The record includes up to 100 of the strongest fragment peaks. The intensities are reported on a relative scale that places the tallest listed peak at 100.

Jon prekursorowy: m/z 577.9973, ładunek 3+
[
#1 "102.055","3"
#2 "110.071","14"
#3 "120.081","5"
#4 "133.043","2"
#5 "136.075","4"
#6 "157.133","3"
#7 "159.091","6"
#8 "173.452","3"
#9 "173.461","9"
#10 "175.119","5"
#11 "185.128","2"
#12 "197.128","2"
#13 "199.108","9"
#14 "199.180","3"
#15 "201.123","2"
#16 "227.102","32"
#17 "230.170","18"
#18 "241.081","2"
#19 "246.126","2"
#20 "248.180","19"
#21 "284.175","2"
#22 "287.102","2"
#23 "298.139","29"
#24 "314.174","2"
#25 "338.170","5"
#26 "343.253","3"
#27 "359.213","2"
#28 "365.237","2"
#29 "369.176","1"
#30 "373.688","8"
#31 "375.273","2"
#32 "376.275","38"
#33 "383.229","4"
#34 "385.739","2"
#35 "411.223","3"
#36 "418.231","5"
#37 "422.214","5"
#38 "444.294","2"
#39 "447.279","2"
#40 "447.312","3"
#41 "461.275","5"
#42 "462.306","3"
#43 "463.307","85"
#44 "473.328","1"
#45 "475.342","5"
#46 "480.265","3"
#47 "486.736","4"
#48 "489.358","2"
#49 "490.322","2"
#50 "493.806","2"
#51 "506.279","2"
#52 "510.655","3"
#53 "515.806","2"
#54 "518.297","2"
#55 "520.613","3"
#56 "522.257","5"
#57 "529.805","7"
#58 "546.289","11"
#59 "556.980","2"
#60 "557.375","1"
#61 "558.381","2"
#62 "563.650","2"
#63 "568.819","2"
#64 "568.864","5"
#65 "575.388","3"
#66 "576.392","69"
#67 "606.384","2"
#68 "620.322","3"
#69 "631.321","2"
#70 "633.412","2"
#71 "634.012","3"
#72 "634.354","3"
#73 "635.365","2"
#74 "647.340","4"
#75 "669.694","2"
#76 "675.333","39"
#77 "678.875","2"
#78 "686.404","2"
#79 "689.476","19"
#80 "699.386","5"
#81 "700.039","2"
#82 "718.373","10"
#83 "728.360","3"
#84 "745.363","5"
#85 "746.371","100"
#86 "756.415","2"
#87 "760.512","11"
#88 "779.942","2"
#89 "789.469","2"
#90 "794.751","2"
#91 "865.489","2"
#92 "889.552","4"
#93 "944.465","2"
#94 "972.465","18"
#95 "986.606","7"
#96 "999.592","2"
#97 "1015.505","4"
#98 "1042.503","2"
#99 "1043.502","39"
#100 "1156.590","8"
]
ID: (tmt)-GMQEAPEAILSK(tmt)
Conf.: firm, 99%
Other contenders: none
Mods: a TMT 6/10/11-plex tag on the N-terminus and a TMT 6/10/11-plex tag on K12
Elemental formula: C70[13C]8H132N16[15N]2O23S
Calculated monoisotopic mass: 1730.9643 Da
Bonds covered: 10 of 11
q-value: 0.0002
Taxon: Homo sapiens
Order not shown by the fragments: G1-M2
Fragment ions:
imm. E	102.055
int AI-CO	157.133
int AI	185.128
int PE-CO	199.108
int LS	201.123
int PE	227.102
intact tag	230.170
int EAP	298.139
int EAI	314.174
int APEA	369.176
y1	376.275
int PEAI	411.223
b2	418.231
y2	463.307
y7++	493.806
a3	518.297
b3	546.289
y3-H2O	558.381
y3	576.392
a4	647.340
b4	675.333
y4	689.476
a5	718.373
b5-H2O	728.360
b5	746.371
y5	760.512
y6	889.552
a7	944.465
b7	972.465
y7	986.606
a8	1015.505
b8	1043.502
b9	1156.590

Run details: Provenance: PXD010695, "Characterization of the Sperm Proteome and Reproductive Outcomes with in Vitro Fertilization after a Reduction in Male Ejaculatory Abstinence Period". The sample was sourced from Homo sapiens. The sample: material: sperm from semen; clinical group: normal. The peptides result from digestion with trypsin. Which instrument and fragmentation? Orbitrap Fusion and HCD.